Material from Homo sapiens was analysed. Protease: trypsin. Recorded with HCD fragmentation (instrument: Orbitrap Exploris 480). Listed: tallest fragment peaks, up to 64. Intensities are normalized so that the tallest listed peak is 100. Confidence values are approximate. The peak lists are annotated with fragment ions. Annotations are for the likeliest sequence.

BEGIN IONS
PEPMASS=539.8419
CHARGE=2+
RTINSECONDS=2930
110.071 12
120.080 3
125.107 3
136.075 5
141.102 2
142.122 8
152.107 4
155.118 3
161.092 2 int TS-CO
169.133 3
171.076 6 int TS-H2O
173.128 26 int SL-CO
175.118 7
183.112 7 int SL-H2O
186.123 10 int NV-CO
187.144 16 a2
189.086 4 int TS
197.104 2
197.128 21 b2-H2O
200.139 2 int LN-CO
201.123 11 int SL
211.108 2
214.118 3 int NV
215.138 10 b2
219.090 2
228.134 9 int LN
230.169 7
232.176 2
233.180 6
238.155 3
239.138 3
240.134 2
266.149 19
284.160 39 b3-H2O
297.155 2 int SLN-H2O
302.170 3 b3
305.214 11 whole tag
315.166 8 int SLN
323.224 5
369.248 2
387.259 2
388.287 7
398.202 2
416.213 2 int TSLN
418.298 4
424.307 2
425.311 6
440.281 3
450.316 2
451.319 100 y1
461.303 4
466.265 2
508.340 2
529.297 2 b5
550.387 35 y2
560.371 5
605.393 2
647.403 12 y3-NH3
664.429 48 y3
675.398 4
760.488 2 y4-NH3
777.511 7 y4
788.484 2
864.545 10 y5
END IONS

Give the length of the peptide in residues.
7 residues long.

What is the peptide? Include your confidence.
- LTSLNVK[+304.2071] [0.98]

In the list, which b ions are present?
b2, b3 and b5.

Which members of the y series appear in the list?
y1, y2, y3, y4 and y5.

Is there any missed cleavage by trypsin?
None.